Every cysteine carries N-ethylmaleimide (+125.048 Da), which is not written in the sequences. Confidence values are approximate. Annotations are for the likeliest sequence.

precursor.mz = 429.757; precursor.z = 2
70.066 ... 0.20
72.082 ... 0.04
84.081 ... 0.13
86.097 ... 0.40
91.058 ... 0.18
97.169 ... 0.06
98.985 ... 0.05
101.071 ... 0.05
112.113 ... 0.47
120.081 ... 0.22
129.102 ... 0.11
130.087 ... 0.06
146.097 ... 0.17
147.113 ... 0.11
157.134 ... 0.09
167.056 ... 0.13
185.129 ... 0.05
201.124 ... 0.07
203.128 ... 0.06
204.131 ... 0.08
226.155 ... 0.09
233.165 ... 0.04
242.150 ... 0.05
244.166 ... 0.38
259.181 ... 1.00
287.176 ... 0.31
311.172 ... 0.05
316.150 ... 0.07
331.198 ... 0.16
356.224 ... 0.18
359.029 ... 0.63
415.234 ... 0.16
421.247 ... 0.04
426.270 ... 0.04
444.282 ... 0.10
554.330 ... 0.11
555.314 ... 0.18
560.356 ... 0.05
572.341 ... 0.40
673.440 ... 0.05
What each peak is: 70.066: imm P, 84.081: imm K-NH3, 86.097: imm L/I, 101.071: imm Q, 120.081: imm F, 129.102: y_1-H2O, 130.087: y_1-NH3, 146.097: a_1, 147.113: y_1, 201.124: int. LS, 226.155: y_2-H2O, 242.150: int. LQ, 244.166: y_2, 259.181: a_2, 287.176: b_2, 331.198: y_3, 415.234: b_3, 421.247: precursor-NH3 2+, 426.270: y_4-H2O, 444.282: y_4, 554.330: y_5-H2O, 555.314: y_5-NH3, 572.341: y_5
Best match: (+26)-FLQLSPK [likely, 80%] or something else [unlikely, 20%]

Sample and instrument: The sample derives from Drosophila melanogaster. The sample was digested using trypsin. Measured on Q Exactive Plus (HCD).